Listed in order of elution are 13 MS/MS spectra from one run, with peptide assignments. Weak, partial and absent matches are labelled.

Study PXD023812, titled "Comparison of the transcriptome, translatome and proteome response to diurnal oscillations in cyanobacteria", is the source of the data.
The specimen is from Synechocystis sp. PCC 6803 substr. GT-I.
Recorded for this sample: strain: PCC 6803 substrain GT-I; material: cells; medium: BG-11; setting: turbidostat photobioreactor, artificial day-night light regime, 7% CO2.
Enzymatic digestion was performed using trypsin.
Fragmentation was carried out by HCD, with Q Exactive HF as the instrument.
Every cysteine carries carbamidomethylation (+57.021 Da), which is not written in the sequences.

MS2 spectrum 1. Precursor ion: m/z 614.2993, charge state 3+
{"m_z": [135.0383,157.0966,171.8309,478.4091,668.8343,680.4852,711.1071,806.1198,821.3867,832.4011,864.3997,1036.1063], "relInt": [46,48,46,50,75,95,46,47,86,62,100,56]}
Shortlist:
1. LSGM[Oxidation]TGTAKTEETELEK: tentative
Interpreted peaks: y16^2+ = 864.40 | y16-64^2+ = 832.40

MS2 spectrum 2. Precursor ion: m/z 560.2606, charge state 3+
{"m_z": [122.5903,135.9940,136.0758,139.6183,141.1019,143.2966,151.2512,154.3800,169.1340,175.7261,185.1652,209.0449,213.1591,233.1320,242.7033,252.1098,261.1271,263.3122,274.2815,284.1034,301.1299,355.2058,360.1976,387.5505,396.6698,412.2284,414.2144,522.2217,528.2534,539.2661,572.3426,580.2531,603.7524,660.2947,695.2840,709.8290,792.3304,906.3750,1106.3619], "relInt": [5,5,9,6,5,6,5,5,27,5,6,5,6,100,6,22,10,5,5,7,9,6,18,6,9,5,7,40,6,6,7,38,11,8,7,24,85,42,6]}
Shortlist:
1. M[Oxidation]IVIYHNPDCGTSR: firm
Interpreted peaks: a2 = 233.13 | y7 = 792.33 | y8 = 906.38 | y9^2+ = 522.22 | y5 = 580.25 | y12^2+ = 709.83 | internal HN = 252.11 | b3 = 360.20 | y10^2+ = 603.75 | b2 = 261.13 | y7^2+ = 396.67 | imm(Y) = 136.08 | internal YH = 301.13 | y11^2+ = 660.29 | b5-64 = 572.34 | y6 = 695.28 | internal IYH = 414.21 | internal IYHN = 528.25 | internal IV-28 = 185.17 | internal IV = 213.16

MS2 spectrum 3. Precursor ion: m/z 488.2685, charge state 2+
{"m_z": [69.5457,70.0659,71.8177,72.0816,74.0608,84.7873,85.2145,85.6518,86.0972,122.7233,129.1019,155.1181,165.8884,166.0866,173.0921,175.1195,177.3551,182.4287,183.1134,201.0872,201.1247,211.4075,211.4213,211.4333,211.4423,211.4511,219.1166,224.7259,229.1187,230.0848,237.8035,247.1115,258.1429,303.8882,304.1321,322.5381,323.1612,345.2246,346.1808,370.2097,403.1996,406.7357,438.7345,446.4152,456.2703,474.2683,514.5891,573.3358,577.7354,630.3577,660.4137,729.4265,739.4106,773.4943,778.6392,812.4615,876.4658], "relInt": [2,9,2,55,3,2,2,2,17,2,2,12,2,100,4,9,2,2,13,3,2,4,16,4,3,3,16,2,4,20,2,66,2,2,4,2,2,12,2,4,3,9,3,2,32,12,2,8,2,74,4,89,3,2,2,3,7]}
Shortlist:
1. VM[Oxidation]VGVEGIR: firm
Interpreted peaks: y7 = 729.43 | y6 = 630.36 | b2 = 247.11 | imm(V) = 72.08 | precursor-64^2+ = 456.27 | imm(L/I) = 86.10 | a2 = 219.12 | b2-64 = 183.11 | y3 = 345.22 | y4 = 474.27 | y8-64^2+ = 406.74 | y1 = 175.12 | y5 = 573.34 | y8 = 876.47 | internal VE = 229.12 | internal M[Oxidation]VG = 304.13 | y8^2+ = 438.73 | b4 = 403.20 | y8-64 = 812.46 | b3 = 346.18 | internal VE-28 = 201.12

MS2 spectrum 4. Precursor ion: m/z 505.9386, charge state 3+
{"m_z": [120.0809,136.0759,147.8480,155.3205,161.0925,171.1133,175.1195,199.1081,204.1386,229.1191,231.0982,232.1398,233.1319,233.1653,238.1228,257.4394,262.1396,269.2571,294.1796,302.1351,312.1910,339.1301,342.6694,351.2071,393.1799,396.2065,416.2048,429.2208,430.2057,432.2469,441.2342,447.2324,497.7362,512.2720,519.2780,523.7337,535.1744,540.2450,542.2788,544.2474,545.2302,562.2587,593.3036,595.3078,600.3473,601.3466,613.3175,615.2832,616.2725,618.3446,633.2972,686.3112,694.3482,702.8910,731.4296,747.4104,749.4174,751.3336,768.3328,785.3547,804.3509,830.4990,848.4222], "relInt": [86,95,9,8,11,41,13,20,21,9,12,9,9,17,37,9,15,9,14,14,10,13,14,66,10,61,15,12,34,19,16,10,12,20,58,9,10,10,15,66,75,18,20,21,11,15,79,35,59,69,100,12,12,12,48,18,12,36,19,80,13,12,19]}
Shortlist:
1. VENNTQVIVSGIDK: good
Interpreted peaks: y6 = 618.34 | y5 = 519.28 | y7 = 731.43 | y4 = 432.25 | y2 = 262.14 | b6 = 686.31 | y8 = 830.50 | b5-18 = 540.25 | b2 = 229.12

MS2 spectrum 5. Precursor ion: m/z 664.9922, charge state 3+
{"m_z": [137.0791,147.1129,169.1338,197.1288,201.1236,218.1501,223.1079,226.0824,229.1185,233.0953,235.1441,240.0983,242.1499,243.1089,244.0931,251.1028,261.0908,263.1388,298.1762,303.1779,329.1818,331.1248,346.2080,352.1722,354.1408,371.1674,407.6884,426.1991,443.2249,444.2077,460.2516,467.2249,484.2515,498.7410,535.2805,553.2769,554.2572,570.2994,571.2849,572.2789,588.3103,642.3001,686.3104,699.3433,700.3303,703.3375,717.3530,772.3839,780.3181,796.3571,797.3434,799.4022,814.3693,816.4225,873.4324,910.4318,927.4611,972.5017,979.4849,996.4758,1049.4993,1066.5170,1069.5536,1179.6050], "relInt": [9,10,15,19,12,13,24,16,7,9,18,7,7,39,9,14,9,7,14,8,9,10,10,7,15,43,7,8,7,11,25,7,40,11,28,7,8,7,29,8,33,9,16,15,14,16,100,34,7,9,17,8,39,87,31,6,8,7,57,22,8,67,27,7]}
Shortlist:
1. NQQLSDQLSYVEQNQAK: firm
Interpreted peaks: y6 = 717.35 | y7 = 816.42 | y9 = 1066.52 | y8 = 979.48 | b3 = 371.17 | b4 = 484.25 | b7 = 814.37 | b2 = 243.11 | y5 = 588.31 | b5 = 571.28 | y4 = 460.25 | internal SY-28 = 223.11 | b9-18 = 996.48 | internal YV-28 = 235.14 | b7-17 = 797.34 | b6 = 686.31 | b2-17 = 226.08 | y12-17^2+ = 703.34 | b3-17 = 354.14 | y6-18 = 699.34 | internal SY = 251.10 | y6-17 = 700.33 | y2 = 218.15 | y2-17 = 201.12 | internal QLSD = 444.21 | y1 = 147.11 | y3 = 346.21 | internal SDQ = 331.12 | internal DQ = 244.09 | y3-17 = 329.18 | b7-18 = 796.36 | b5-17 = 554.26 | y9-17 = 1049.50 | y7-17 = 799.40 | b8 = 927.46 | b4-17 = 467.22 | y10 = 1179.61 | internal VE = 229.12 | internal YV = 263.14 | y4-17 = 443.22 | internal QL = 242.15 | b5-18 = 553.28 | b8-17 = 910.43

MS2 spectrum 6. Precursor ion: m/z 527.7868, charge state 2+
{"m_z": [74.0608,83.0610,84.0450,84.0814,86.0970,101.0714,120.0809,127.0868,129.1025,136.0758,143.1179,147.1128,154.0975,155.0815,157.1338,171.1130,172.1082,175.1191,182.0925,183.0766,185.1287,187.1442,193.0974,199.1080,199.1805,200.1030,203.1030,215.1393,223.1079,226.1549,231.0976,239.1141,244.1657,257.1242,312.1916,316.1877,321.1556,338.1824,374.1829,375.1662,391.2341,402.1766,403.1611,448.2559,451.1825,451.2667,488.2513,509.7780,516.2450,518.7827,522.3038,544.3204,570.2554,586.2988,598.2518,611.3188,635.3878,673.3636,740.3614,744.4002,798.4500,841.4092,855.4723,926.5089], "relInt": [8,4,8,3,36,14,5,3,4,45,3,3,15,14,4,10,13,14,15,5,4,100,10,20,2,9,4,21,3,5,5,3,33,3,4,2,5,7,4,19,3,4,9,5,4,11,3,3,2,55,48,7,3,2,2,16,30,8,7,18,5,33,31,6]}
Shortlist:
1. QAGYIALYR: firm
Interpreted peaks: precursor-18^2+ = 518.78 | y4 = 522.30 | imm(Y) = 136.08 | imm(L/I) = 86.10 | y7 = 855.47 | y5 = 635.39 | b2-18 = 182.09 | y1 = 175.12 | a1 = 101.07 | a2 = 172.11 | y3 = 451.27 | b4-17 = 403.16 | b2 = 200.10 | imm(Q-17) = 84.05 | y2 = 338.18 | y8 = 926.51 | b2-17 = 183.08 | y2-17 = 321.16 | y6 = 798.45 | internal IA = 185.13 | b4-18 = 402.18 | internal IA-28 = 157.13 | b3 = 257.12 | b3-18 = 239.11 | b6-18 = 586.30 | b5-17 = 516.25

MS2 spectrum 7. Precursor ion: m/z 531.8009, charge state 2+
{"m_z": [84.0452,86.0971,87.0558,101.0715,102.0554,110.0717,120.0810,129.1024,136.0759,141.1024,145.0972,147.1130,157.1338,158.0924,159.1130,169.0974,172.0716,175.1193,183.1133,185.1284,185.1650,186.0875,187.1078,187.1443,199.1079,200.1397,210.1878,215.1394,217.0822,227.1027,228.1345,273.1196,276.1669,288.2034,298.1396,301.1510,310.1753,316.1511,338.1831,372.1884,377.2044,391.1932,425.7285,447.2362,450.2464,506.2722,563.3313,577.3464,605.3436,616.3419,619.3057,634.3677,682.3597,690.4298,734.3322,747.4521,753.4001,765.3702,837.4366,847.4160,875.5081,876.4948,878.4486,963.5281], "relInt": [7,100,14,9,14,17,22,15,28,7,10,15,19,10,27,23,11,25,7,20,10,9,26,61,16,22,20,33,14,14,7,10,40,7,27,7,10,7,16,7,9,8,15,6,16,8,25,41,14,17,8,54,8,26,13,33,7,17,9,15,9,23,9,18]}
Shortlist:
1. VSEIAIQFR: firm
Interpreted peaks: imm(L/I) = 86.10 | y5 = 634.37 | y6 = 747.45 | a2 = 159.11 | b3-18 = 298.14 | b2 = 187.11 | y1 = 175.12 | y4 = 563.33 | b2-18 = 169.10 | y7 = 876.49 | imm(F) = 120.08 | y8 = 963.53 | y3 = 450.25 | imm(E) = 102.06 | y1-17 = 158.09 | imm(Q) = 101.07 | b3 = 316.15 | imm(E-18) = 84.05
Further peaks fit a co-eluting peptide: VSNAIGVFVR (2+), giving b3 = 301.15 | b4 = 372.19 | y5 = 577.35 | y6 = 690.43 | y8 = 875.51

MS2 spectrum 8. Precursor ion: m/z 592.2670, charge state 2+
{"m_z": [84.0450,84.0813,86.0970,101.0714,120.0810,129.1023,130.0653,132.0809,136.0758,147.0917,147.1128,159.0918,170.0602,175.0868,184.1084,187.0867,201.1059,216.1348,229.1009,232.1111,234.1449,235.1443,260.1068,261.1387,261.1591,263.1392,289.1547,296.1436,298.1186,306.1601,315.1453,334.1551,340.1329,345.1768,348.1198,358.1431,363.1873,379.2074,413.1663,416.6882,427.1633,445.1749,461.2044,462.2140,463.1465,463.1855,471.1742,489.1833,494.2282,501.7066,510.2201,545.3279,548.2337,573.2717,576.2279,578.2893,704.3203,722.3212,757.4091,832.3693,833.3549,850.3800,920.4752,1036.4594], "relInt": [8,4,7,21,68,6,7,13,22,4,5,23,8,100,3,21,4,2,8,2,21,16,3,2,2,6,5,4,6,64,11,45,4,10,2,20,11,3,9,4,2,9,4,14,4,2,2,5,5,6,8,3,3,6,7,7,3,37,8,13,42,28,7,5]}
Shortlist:
1. FWQMPMESK: firm
Interpreted peaks: imm(F) = 120.08 | a2 = 306.16 | b2 = 334.16 | y7-17 = 833.35 | y6 = 722.32 | y7 = 850.38 | imm(W) = 159.09 | imm(Q) = 101.07 | y2 = 234.14 | internal PME = 358.14 | b3 = 462.21 | y7-18 = 832.37 | y3 = 363.19 | internal WQ = 315.15 | y3-18 = 345.18 | internal PMES = 445.17 | imm(E-18) = 84.05 | internal MP = 229.10 | y8-17^2+ = 510.22 | b4-17 = 576.23 | y5-18 = 573.27 | y1-18 = 129.10 | internal MPME = 489.18 | y1 = 147.11 | y4 = 494.23 | y8 = 1036.46 | y7-18^2+ = 416.69 | internal PME-18 = 340.13 | imm(K-17) = 84.08 | y5^2+ = 296.14 | internal MP-28 = 201.11 | internal QM = 260.11 | y2-18 = 216.13 | internal QM-28 = 232.11 | internal MES = 348.12

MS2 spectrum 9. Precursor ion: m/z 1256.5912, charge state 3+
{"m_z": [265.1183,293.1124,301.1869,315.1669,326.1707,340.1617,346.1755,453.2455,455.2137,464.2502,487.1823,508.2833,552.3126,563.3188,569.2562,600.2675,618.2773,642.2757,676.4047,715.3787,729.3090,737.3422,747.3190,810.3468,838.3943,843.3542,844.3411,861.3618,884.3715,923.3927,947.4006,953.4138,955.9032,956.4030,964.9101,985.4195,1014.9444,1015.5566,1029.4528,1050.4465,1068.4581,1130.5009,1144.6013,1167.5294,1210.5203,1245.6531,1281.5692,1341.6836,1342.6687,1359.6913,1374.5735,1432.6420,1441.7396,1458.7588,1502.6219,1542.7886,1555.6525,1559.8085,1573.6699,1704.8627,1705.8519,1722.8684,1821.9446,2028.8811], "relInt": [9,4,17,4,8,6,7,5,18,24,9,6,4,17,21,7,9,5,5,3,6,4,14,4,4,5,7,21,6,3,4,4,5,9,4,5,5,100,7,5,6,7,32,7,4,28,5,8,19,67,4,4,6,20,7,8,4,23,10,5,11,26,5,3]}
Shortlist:
1. EYPDLENPATDEQAGNTTVYTVNTEPNQIVYGPK: firm
Interpreted peaks: y9 = 1015.56 | y12 = 1359.69 | y10 = 1144.60 | y11 = 1245.65 | y15 = 1722.87 | y4 = 464.25 | y14 = 1559.81 | internal PDLEN = 569.26 | b7 = 861.36 | y13 = 1458.76 | y12-17 = 1342.67 | internal PDLE = 455.21 | y3 = 301.19 | y5 = 563.32 | b6 = 747.32 | y15-17 = 1705.85 | b14 = 1573.67 | b5 = 618.28 | a2 = 265.12 | b4-18 = 487.18 | internal PDL = 326.17 | y14-17 = 1542.79 | y12-18 = 1341.68 | b10 = 1130.50 | b7-17 = 844.34 | b9 = 1029.45 | b13 = 1502.62 | b5-18 = 600.27 | y13-17 = 1441.74 | y9^2+ = 508.28 | b6-18 = 729.31 | internal PNQ = 340.16 | internal PNQI = 453.25 | y6 = 676.40 | internal PATDEQ = 642.28 | y15-18 = 1704.86 | y16 = 1821.94 | b7-18 = 843.35 | b2 = 293.11 | b12 = 1374.57 | internal TVN = 315.17 | internal PNQIV = 552.31 | b14-18 = 1555.65 | internal PNQIVY = 715.38 | b19-17 = 2028.88

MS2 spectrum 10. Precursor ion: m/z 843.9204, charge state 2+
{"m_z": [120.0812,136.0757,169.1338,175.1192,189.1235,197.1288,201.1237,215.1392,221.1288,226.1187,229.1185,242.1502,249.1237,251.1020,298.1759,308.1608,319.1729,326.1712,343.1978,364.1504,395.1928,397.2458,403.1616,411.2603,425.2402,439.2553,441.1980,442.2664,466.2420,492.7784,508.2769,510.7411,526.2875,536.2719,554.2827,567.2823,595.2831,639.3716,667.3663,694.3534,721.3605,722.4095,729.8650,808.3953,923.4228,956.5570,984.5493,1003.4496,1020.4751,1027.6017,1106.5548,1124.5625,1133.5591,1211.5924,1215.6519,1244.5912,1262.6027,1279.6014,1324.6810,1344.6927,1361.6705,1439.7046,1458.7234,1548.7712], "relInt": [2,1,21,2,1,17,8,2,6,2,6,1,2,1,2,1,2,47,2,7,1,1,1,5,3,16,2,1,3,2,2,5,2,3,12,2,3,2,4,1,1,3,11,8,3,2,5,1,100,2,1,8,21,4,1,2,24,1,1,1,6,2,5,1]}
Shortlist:
1. DLPVELPDNVEFSGR: firm
Interpreted peaks: y9 = 1020.48 | b3 = 326.17 | y11 = 1262.60 | y10 = 1133.56 | internal PV-28 = 169.13 | internal PV = 197.13 | internal LPVE = 439.26 | b5 = 554.28 | y13^2+ = 729.87 | a2 = 201.12 | y7 = 808.40 | internal EFS = 364.15 | b2 = 229.12 | y12 = 1361.67 | y13 = 1458.72 | y9^2+ = 510.74 | b6 = 667.37 | y5 = 595.28 | y8 = 923.42 | y4 = 466.24 | b4 = 425.24 | b5-18 = 536.27 | y10^2+ = 567.28 | a6 = 639.37 | y11-18 = 1244.59 | a5 = 526.29 | y3 = 319.17 | imm(F) = 120.08 | a3 = 298.18 | y1 = 175.12 | y9-17 = 1003.45 | b3-18 = 308.16 | y6 = 694.35 | a4 = 397.25

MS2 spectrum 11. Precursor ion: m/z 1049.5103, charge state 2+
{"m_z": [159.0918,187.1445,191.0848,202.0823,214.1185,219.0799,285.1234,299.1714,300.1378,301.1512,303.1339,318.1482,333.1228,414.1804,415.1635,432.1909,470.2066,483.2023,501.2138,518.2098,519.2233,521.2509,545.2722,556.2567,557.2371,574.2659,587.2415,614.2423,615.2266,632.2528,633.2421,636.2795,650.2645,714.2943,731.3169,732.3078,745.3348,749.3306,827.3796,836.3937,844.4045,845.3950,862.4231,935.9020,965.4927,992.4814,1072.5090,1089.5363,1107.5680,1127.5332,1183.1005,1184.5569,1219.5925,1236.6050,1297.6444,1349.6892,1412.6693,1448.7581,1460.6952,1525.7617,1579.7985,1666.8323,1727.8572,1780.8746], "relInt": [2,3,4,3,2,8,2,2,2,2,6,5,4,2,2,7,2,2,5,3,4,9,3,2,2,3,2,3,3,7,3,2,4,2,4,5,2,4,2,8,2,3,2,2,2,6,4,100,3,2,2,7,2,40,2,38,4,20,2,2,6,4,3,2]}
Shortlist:
1. SMVNSMVLFPGVSLDMTNR: firm
Interpreted peaks: y10 = 1089.54 | y11 = 1236.61 | y12 = 1349.69 | y13 = 1448.76 | y4 = 521.25 | y7 = 836.39 | b2 = 219.08 | b6-18 = 632.25 | b4 = 432.19 | y9 = 992.48 | y14 = 1579.80 | b5-18 = 501.21 | b3 = 318.15 | b7-17 = 732.31 | a2 = 191.08 | b7-18 = 731.32 | b5 = 519.22 | b7 = 749.33 | b6 = 650.26 | y15 = 1666.83 | internal NSM = 333.12 | y10-17 = 1072.51 | b8-17 = 845.40 | b6-17 = 633.24 | y10^2+ = 545.27 | internal NS = 202.08 | y16 = 1780.87 | b4-18 = 414.18 | b8 = 862.42 | internal VN = 214.12 | internal VNS = 301.15 | y5 = 636.28 | b8-18 = 844.40 | b4-17 = 415.16 | b3-18 = 300.14

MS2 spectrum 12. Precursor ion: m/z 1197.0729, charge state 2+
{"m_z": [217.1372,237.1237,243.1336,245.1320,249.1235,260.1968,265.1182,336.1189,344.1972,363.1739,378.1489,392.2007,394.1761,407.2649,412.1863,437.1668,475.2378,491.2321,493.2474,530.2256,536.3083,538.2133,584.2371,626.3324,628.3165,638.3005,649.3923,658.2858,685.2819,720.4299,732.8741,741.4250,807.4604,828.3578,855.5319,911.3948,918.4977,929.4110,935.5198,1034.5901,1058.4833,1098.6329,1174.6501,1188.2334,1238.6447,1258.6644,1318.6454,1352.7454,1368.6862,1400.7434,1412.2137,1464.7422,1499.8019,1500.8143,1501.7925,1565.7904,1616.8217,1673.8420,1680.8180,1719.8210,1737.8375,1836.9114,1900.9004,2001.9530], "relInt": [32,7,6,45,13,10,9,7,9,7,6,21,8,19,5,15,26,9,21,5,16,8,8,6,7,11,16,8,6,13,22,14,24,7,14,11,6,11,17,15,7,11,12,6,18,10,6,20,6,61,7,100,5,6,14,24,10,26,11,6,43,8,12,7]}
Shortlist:
1. MLFTYGDTPEGM[Oxidation]VQSALEFIK: firm
Interpreted peaks: y13 = 1464.74 | y13-64 = 1400.74 | b2 = 245.13 | y16 = 1737.84 | a2 = 217.14 | y16-64 = 1673.84 | b4-18 = 475.24 | y7 = 807.46 | y14 = 1565.79 | y13^2+ = 732.87 | b4 = 493.25 | b3 = 392.20 | y3 = 407.26 | y11 = 1238.64 | y8 = 935.52 | y4 = 536.31 | y5 = 649.39 | internal TYGD = 437.17 | y9 = 1034.59 | y14-64 = 1501.79 | y6 = 720.43 | internal FT = 249.12 | y11-64 = 1174.65 | y17 = 1900.90 | b5-18 = 638.30 | b8 = 929.41 | y15 = 1680.82 | b8-18 = 911.39 | y2 = 260.20 | y15-64 = 1616.82 | internal TY = 265.12 | y17-64 = 1836.91 | internal FTY-18 = 394.18 | internal PEGM[Oxidation]VQ = 658.29 | internal YGD = 336.12 | y18 = 2001.95 | internal TY-28 = 237.12 | b7 = 828.36 | y16-18 = 1719.82 | y8-17 = 918.50 | internal LE = 243.13 | internal PEGM[Oxidation]V = 530.23 | internal FTY = 412.19

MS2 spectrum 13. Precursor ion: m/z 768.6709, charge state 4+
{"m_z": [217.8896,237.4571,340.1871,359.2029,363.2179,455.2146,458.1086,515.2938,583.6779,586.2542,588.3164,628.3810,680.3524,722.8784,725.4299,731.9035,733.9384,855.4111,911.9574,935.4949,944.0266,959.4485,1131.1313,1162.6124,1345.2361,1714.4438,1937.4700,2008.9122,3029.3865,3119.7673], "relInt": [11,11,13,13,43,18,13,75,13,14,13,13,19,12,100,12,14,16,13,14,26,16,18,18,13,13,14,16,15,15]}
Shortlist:
1. ILPIEDMPYLPDGRPIDIALNPLGVPSR: tentative
Interpreted peaks: y7 = 725.43 | y5 = 515.29 | y7^2+ = 363.22 | y18^2+ = 944.03 | internal PIED = 455.21 | internal PIEDM = 586.25 | internal PIE = 340.19 | y3 = 359.20 | y6 = 628.38